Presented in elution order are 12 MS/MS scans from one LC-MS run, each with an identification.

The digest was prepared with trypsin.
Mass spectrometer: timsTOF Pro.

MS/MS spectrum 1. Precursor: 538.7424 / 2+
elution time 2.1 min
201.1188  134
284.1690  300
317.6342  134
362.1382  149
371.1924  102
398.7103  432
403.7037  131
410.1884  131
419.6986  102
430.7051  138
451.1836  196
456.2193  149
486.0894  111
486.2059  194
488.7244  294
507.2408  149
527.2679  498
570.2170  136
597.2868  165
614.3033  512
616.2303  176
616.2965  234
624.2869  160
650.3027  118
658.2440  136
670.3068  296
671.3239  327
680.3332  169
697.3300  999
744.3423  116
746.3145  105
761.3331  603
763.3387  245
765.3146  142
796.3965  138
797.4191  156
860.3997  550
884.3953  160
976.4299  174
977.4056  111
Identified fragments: [(284.17, "y2 +HK"), (527.27, "y4 +GW"), (614.30, "y5 +S"), (761.33, "y6 +M(+15.99)"), (860.40, "y7 +V"), (430.71, "y7^2")]
Matches:
1. TDVM(+15.99)SGWHK 99%
Error: -5.0 ppm
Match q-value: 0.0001
Protein match: Angiotensinogen (agt, A0A8D0DFR4)

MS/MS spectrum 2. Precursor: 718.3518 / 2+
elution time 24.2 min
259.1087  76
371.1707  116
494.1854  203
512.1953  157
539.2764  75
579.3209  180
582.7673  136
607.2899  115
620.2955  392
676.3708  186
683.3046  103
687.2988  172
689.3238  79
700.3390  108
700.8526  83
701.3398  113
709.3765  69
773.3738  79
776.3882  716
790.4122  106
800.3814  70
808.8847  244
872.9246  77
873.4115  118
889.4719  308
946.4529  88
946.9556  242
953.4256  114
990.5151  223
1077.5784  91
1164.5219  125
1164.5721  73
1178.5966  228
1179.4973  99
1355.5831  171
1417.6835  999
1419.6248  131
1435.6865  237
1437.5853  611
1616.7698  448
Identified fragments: [(620.30, "y6"), (776.39, "y8 +GV"), (889.47, "y9 +L"), (990.52, "y10 +T"), (539.28, "y11^2 +S"), (1178.60, "y12 +T"), (1435.69, "precursor")]
Matches:
1. QETSTLGVSESAAR 90%
Error: -4.2 ppm
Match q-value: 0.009
Protein match: Uncharacterized LOC116065441 (LOC116065441, A0A8D0D9Y0)

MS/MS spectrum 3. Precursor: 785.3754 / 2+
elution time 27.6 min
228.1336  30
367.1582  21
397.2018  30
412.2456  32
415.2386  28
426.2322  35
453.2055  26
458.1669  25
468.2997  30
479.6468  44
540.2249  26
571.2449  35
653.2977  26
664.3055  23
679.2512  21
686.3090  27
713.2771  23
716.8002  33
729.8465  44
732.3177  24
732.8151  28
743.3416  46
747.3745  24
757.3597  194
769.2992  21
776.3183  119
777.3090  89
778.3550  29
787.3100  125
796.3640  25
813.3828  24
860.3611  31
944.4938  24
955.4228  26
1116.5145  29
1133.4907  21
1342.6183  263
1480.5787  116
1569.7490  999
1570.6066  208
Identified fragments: [(757.36, "y6"), (1116.51, "y9 +AC(+57.02)K"), (1342.62, "y11 +PE"), (228.13, "b2 +IN"), (813.38, "b7"), (796.36, "b7-NH3")]
Matches:
1. INPEAC(+57.02)KPLC(+57.02)PDR 90%
Error: -4.9 ppm
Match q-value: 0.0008
Protein match: Alpha-2-HS-glycoprotein-like (LOC116058870, A0A8D0AE30)

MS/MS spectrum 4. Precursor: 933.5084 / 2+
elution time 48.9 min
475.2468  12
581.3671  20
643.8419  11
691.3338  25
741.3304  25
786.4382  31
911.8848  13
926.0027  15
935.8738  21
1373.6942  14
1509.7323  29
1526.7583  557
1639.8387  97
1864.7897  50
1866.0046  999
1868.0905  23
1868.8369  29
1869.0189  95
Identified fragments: [(475.25, "y4"), (786.44, "y7 +PTI"), (1526.76, "y14"), (1639.84, "y15 +I"), (581.37, "b6"), (1509.73, "y14-NH3"), (1866.00, "precursor")]
Matches:
1. LIIPGSPNC(+57.02)KPTIVNDK 90%
Error: -3.1 ppm
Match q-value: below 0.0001
Protein match: Zona pellucida sperm-binding protein 4-like (LOC118492916, A0A8D0CNQ3)

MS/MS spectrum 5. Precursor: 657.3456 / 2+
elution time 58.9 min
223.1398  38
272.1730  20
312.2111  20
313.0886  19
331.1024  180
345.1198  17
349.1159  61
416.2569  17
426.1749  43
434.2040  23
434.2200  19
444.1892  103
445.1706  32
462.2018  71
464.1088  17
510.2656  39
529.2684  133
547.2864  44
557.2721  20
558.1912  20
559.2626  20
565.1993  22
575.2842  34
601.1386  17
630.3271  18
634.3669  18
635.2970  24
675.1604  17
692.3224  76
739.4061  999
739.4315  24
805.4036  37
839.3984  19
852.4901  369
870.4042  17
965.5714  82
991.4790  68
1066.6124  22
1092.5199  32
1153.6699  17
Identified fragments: [(529.27, "y5"), (739.41, "y7 +PI"), (852.49, "y8 +L"), (965.57, "y9 +I"), (1066.61, "y10 +T"), (349.12, "b3 +C(+57.02)ST"), (462.20, "b4 +I"), (575.28, "b5 +L"), (331.10, "b3-H2O"), (444.19, "b4-H2O"), (557.27, "b5-H2O"), (434.20, "a4"), (547.29, "a5")]
Matches:
1. C(+57.02)STILPIPGAER 99%
Error: -3.3 ppm
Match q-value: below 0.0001
Protein match: Complement C8 alpha chain (c8a, A0A8D0AGL3)

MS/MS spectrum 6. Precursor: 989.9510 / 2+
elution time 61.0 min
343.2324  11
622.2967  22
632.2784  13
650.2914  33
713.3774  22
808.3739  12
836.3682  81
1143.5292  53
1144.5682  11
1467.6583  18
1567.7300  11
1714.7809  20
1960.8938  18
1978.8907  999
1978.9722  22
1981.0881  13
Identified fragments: [(343.23, "y3 +PVK"), (713.38, "y7"), (1143.53, "y11"), (1714.78, "y15"), (650.29, "b5"), (836.37, "b6 +W"), (632.28, "b5-H2O"), (622.30, "a5"), (808.37, "a6"), (1978.89, "precursor")]
Matches:
1. TYFTHWPDMSPGSEPVK 90%
Error: -2.9 ppm
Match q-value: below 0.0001
Protein match: Hemoglobin, alpha embryonic 5 (LOC116044345, A0A8C9ZAN4)

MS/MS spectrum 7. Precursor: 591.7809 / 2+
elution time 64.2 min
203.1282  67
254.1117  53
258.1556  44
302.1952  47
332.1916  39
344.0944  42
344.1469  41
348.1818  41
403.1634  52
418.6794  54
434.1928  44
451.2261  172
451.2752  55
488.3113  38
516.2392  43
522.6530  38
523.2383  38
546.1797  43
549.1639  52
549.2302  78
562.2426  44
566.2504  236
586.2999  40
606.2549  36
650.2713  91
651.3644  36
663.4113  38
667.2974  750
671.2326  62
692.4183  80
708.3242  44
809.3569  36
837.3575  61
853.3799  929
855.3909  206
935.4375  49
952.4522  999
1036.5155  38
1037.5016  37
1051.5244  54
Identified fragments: [(451.23, "y3 +FER"), (566.25, "y4 +D"), (667.30, "y5 +T"), (853.38, "y6 +W"), (952.45, "y7 +V"), (1051.52, "y8 +V"), (434.19, "y3-NH3"), (549.23, "y4-NH3"), (650.27, "y5-NH3"), (418.68, "y6-NH3^2"), (935.44, "y7-NH3"), (302.20, "a3")]
Matches:
1. MVVWTDFER 99%
Error: -5.6 ppm
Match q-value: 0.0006

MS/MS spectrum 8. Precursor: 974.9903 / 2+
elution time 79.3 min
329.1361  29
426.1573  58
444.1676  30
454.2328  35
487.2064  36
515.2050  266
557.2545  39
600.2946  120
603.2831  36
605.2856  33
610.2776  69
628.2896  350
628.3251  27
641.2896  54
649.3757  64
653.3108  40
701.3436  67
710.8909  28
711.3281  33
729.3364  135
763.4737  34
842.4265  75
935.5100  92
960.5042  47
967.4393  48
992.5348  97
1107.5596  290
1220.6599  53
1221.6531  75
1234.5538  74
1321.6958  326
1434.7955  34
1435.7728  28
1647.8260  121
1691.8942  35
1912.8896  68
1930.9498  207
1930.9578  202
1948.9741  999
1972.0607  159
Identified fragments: [(763.47, "y7"), (935.51, "y9 +GD"), (992.53, "y10 +G"), (1107.56, "y11 +D"), (1220.66, "y12 +L"), (1321.70, "y13 +T"), (1434.80, "y14 +I"), (1691.89, "y17 +ADA"), (444.17, "b5"), (515.21, "b6 +A"), (628.29, "b7 +I"), (729.34, "b8 +T"), (842.43, "b9 +L"), (426.16, "b5-H2O"), (610.28, "b7-H2O"), (711.33, "b8-H2O"), (600.29, "a7"), (701.34, "a8"), (1948.97, "precursor"), (1221.65, "y12+i")]
Matches:
1. AGEADAITLDGGDIYVAGLK 90%
Error: -6.6 ppm
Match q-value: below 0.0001
Protein match: Serotransferrin (tfa, A0A8D0AFZ3)

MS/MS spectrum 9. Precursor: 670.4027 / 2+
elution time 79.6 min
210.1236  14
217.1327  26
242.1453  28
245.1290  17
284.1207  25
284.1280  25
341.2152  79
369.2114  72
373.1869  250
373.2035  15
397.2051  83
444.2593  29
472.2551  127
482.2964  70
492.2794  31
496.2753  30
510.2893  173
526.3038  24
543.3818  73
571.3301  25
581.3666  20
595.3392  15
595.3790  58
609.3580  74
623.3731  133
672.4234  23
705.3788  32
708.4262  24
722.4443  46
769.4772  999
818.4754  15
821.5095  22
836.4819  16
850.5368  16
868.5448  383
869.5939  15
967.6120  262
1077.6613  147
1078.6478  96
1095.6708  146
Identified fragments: [(543.38, "y5"), (672.42, "y6 +E"), (769.48, "y7 +P"), (868.54, "y8 +V"), (967.61, "y9 +V"), (1095.67, "y10 +Q"), (245.13, "b2 +ML"), (373.19, "b3 +Q"), (472.26, "b4 +V"), (850.54, "y8-H2O"), (1077.66, "y10-H2O"), (1078.65, "y10-NH3"), (217.13, "a2"), (444.26, "a4"), (284.12, "internal PEG"), (341.22, "internal LQV"), (397.21, "internal PEGL"), (510.29, "internal PEGLL"), (623.37, "internal PEGLLI")]
Matches:
1. MLQVVPEGLLIK 99%
Error: -2.7 ppm
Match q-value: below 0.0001
Protein match: Complement C3-like (LOC116042833, A0A8C9X3F2)

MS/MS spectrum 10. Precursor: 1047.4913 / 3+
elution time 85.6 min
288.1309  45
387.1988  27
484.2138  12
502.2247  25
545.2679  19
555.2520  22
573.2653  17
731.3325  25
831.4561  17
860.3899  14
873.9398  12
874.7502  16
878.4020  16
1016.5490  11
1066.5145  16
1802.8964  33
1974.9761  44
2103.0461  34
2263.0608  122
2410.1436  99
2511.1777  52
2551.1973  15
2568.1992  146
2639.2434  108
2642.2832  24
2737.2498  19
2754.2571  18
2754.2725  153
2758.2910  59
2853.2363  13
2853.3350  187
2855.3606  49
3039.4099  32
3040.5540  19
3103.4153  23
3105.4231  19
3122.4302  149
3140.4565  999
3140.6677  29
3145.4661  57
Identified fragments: [(1066.51, "y9"), (1802.90, "y17"), (1974.98, "y19 +TA"), (2103.05, "y20 +Q"), (2263.06, "y21 +C(+57.02)"), (2410.14, "y22 +F"), (2511.18, "y23 +T"), (2568.20, "y24 +G"), (2639.24, "y25 +A"), (2754.27, "y26 +D"), (2853.34, "y27 +V"), (3039.41, "y28 +W"), (288.13, "b2 +TW"), (387.20, "b3 +V"), (502.22, "b4 +D"), (573.27, "b5 +A"), (731.33, "b7 +GT"), (878.40, "b8 +F"), (2853.24, "b27"), (2551.20, "y24-NH3"), (2737.25, "y26-NH3"), (484.21, "b4-H2O"), (555.25, "b5-H2O"), (860.39, "b8-H2O"), (545.27, "a5"), (3140.46, "precursor")]
Matches:
1. TWVDAGTFC(+57.02)QTAGGTLASIHSAEENTFLR 90%
Error: -4.7 ppm
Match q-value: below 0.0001
Protein match: Galactose-specific lectin nattectin-like (A0A8C9XA26)

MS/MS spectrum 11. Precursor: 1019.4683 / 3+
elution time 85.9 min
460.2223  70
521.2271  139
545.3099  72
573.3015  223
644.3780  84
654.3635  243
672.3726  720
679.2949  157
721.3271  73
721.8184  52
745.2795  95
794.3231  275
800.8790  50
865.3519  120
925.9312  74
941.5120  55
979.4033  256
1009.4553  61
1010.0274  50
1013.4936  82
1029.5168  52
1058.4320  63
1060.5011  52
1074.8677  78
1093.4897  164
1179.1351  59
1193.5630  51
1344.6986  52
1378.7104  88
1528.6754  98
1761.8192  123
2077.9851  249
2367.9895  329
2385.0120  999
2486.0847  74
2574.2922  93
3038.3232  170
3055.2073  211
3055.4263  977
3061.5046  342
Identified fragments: [(521.23, "y3 +C(+57.02)WR"), (679.29, "y5 +GT"), (794.32, "y6 +D"), (865.35, "y7 +A"), (979.40, "y8 +N"), (1058.43, "y19^2"), (2385.01, "y22 +PTA"), (460.22, "b5"), (573.30, "b6 +L"), (672.37, "b7 +V"), (941.51, "b10 +PTA"), (2077.99, "b21"), (2367.99, "y22-NH3"), (654.36, "b7-H2O"), (1761.82, "b18-H2O"), (545.31, "a6"), (644.38, "a7")]
Matches:
1. MGTAVLVPTAGGDMDLSYANLNADGTC(+57.02)WR 90%
Error: -0.2 ppm
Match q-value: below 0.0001
Protein match: Prostaglandin D2 synthase b, tandem duplicate 1 (LOC116038036, A0A8C9X7M2)

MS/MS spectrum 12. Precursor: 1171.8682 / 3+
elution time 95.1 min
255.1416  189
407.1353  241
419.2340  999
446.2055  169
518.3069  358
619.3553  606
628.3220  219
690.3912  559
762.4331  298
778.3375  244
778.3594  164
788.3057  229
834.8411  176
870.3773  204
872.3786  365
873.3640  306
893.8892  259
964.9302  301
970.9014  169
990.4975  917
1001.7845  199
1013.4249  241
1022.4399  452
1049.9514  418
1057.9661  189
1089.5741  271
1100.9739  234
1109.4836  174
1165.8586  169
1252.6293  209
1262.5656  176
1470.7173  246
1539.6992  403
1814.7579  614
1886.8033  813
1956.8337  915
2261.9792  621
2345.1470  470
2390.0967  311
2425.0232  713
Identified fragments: [(419.23, "y3 +FPR"), (518.31, "y4 +V"), (619.36, "y5 +T"), (690.39, "y6 +A"), (990.50, "y9 +NDA"), (1089.57, "y10 +V"), (1252.63, "y11 +Y"), (1470.72, "y13 +AF"), (778.34, "b12^2"), (872.38, "b14^2 +MG"), (1814.76, "b15 +A"), (1956.83, "b17 +AA"), (1022.44, "b18^2 +S"), (1057.97, "b19^2 +A"), (2261.98, "b20 +F"), (2425.02, "b21 +Y"), (1262.57, "b22^2 +V"), (255.14, "y2-NH3"), (834.84, "b13-H2O^2"), (1013.42, "b18-H2O^2"), (1165.86, "precursor-H2O^3")]
Matches:
1. AFYLDTYHNPWM(+15.99)MGAAASAFYVNDAATVFPR 85%
2. AFYLDTYHNPWMM(+15.99)GAAASAFYVNDAATVFPR 5%
Error: -3.7 ppm